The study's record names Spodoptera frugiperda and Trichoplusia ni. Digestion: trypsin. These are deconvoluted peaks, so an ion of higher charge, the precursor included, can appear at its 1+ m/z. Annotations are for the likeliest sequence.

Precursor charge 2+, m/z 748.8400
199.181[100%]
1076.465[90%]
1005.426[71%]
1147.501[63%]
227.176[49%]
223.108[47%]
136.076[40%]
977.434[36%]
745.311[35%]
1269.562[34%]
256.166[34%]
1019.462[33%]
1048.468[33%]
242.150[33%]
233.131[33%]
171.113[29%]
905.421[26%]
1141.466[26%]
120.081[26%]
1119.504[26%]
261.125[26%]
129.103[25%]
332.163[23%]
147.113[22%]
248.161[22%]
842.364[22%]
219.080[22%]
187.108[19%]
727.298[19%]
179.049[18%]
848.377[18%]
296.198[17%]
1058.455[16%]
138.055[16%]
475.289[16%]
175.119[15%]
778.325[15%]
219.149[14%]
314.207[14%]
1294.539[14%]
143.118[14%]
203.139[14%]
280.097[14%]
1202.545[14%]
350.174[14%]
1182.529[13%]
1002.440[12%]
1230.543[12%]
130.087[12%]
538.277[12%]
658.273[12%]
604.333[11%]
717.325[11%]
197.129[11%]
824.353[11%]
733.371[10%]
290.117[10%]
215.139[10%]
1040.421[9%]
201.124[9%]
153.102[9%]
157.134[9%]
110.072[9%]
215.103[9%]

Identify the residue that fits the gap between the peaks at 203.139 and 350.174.
The peaks are 147.035 apart, matching methionine (M) with oxidation with residue mass 147.035.

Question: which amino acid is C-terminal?
Alanine, i.e. A.

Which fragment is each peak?
203.14 y2 +LA, 350.17 y3 +M[+15.9949], 658.27 b6, 745.31 b7 +S, 842.36 b8 +P, 1005.43 b9 +Y, 1076.47 b10 +A, 1147.50 b11 +A, 1294.54 b12 +M[+15.9949], 332.16 y3-H2O, 727.30 b7-H2O, 824.35 b8-H2O, 1058.46 b10-H2O, 1230.54 b12-CH4SO, 977.43 a9, 1048.47 a10, 1119.50 a11, 290.12 int. AAM[+15.9949], 136.08 imm Y

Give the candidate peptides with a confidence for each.
1) ADRDEASPYAAM[+15.9949]LA, 99%

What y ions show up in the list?
y2 and y3.

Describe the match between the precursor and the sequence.
The calculated m/z equals 748.8379; accordingly, the error equals +2.8 ppm.

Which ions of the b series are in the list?
b6, b7, b8, b9, b10, b11 and b12.

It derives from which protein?
Ribosomal protein S14 (LOC118268445, Q962R5, Spodoptera frugiperda), residues 64 to 77; the same sequence is also encoded elsewhere (other genes: 1).